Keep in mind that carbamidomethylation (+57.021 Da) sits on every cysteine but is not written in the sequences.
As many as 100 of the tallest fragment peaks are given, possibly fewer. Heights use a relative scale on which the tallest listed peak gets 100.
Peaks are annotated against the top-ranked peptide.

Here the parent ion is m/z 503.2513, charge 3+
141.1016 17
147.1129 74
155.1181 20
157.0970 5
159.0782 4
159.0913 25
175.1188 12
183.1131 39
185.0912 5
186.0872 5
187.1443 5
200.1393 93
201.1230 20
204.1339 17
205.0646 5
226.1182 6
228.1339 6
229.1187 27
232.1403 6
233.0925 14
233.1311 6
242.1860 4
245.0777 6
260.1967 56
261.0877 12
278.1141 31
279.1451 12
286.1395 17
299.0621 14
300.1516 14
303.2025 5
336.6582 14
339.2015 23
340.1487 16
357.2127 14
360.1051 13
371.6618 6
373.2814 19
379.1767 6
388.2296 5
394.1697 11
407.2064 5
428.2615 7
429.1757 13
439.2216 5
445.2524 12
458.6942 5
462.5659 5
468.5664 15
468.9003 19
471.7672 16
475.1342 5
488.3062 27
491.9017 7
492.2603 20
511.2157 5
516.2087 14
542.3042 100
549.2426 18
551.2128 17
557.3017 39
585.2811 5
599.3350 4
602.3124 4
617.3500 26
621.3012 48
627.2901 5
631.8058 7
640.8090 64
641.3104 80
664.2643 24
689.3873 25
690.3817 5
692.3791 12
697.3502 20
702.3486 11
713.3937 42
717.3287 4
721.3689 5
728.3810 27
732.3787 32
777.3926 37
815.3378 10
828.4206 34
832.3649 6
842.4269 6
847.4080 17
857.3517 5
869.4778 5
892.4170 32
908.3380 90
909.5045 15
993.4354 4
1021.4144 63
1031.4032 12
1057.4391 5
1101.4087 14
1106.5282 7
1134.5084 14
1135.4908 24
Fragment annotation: 147.1129: y1; 260.1967: y2; 373.2814: y3; 187.1443: y3 2+; 488.3062: y4; 617.3500: y5; 732.3787: y6; 847.4080: y7; 640.8090: y11 2+; 697.3502: y12 2+; 228.1339: b2; 242.1860: y2-H2O; 599.3350: y5-H2O; 993.4354: y8-NH3; 631.8058: y11-H2O 2+; 200.1393: a2; 360.1051: int. DDE; 475.1342: int. DDED; 641.3104: y11 2+ 13C
Assignment: NLGRGYDDEDILK - 0.99
Molecular formula: C64H102N18O24
Mass error: +0.4 ppm
Bond coverage: 9 of 12
Protein match: Outer membrane porin C (ompC, P06996)
Position in protein: 305-317
Stretches of unproven order: G3-Y6

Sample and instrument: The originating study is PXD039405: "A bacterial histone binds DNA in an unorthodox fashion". The sample: organism: Bdellovibrio bacteriovorus; material: cells; extract: whole cell extract; method: Q Exactive, HCD, 120 min gradient. Protease used: trypsin. Precursor fragmentation: HCD.